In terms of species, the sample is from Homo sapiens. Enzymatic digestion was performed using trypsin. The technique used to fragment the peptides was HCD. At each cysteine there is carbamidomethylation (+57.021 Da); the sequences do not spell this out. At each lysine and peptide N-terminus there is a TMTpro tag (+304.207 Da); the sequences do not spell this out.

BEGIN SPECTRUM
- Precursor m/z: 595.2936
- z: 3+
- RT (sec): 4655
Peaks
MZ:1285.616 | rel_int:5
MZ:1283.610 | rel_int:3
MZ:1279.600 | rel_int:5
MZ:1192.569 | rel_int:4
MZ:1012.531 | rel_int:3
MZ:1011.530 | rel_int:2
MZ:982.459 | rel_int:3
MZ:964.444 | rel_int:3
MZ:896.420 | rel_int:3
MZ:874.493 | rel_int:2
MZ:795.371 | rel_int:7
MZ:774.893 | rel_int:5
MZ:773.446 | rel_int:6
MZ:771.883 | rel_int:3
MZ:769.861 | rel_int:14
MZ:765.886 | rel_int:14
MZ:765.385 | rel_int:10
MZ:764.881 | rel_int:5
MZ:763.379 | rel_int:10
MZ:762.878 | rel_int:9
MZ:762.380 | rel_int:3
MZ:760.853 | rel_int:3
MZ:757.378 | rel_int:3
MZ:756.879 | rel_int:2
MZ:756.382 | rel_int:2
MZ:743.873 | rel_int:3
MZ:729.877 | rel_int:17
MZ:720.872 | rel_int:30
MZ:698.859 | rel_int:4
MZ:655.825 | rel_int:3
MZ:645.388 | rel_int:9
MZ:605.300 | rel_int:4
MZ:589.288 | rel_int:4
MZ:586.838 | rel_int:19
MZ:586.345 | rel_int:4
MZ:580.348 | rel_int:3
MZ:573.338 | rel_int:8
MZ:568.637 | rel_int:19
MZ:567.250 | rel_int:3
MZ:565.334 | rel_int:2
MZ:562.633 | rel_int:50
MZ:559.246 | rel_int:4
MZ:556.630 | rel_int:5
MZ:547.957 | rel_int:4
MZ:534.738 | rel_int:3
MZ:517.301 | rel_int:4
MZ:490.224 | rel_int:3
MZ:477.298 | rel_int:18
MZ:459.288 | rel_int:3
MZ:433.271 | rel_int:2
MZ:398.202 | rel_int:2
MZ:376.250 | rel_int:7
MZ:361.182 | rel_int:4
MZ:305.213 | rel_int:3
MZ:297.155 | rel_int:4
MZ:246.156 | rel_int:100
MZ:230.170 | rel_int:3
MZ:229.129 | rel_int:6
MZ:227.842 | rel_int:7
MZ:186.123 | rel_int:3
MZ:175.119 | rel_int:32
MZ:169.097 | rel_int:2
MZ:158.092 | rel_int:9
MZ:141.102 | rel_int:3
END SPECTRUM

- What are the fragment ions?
  y1 = 175.12, y2 = 246.16, y3 = 361.18, y4 = 490.22, b1 = 376.25, b2 = 477.30, b4 = 645.39, b5 = 773.45, b6 = 874.49, b11(2+) = 769.86, y1-NH3 = 158.09, y2-NH3 = 229.13, y5-H3PO4 = 559.25, y11-H3PO4(2+) = 605.30, y12-H3PO4(2+) = 655.83, b2-H2O = 459.29, b11-H3PO4(2+) = 720.87, b11-H2O(2+) = 760.85, prec-H3PO4(3+) = 562.63, prec-H2O(3+) = 589.29, int PA-CO = 141.10, int PA = 169.10, int PAQ = 297.16, int TPAQ = 398.20, cleaved tag = 305.21

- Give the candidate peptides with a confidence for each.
  1. ATPAQTPRS[Phospho]EDAR (confidence 0.95)

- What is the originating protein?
  DNA replication licensing factor MCM4 (MCM4, P33991), residues 18 to 30.

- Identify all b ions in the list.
  b1, b2, b4, b5, b6 and b11.

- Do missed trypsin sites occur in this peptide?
  The sequence shows 1: after R8.

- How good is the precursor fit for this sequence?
  Compared with the calculated m/z (595.2935), the error amounts to +0.2 ppm.